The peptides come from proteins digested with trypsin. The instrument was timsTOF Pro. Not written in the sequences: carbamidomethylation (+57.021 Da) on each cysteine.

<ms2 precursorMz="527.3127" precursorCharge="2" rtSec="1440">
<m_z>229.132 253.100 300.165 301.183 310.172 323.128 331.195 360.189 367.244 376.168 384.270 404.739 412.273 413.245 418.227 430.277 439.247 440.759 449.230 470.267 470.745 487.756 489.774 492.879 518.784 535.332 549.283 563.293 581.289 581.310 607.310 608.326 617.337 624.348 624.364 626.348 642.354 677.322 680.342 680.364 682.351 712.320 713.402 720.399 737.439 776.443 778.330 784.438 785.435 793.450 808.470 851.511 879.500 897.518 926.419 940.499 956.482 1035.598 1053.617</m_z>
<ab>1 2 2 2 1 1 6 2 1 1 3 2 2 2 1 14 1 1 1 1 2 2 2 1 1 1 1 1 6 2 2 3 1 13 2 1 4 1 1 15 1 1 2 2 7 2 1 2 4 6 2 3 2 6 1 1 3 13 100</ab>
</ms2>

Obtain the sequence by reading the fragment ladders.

Precursor m/z 527.3127, charge 2+, neutral mass 1052.611 Da.

y series, read from the C-terminus, beginning at water plus a proton (19.018):
y? 430.277: +411.259 = a gap, left open
y? 642.354: +212.077 = possibly D + P
y? 713.402: +71.048 = A
y? 784.438: +71.036 = A
y? 897.518: +113.080 = L/I
Remaining mass between the last y ion and MH+: 156.10 = R

b series | from N-terminus | start H+ (1.007):
b? 412.273: +411.266 = a gap, left open
b? 624.348: +212.075 = possibly D + P
b? 737.439: +113.091 = L/I
b? 808.470: +71.031 = A
b? 879.500: +71.030 = A
How far from the last b ion to MH+ minus water? 156.11 = R

These singly charged ions give only part of the sequence: RLAA(212.075 Da)LAAR. L stands for leucine or isoleucine, which have the same mass.

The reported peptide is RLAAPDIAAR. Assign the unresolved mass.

Gap 212.075 -> PD (212.080)
Whole peptide: calculated 1052.609 Da, measured 1052.611.

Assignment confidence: 0.99
Fragment matches: 229.132 (y2-NH3), 300.165 (y3-NH3), 384.270 (a4), 404.739 (b8²⁺), 412.273 (b4), 413.245 (y4-NH3), 430.277 (y4), 607.310 (b6-NH3), 624.348 (b6), 642.354 (y6), 713.402 (y7), 720.399 (b7-NH3), 737.439 (b7), 784.438 (y8), 808.470 (b8), 851.511 (a9), 879.500 (b9), 897.518 (y9), 1053.617 (precursor)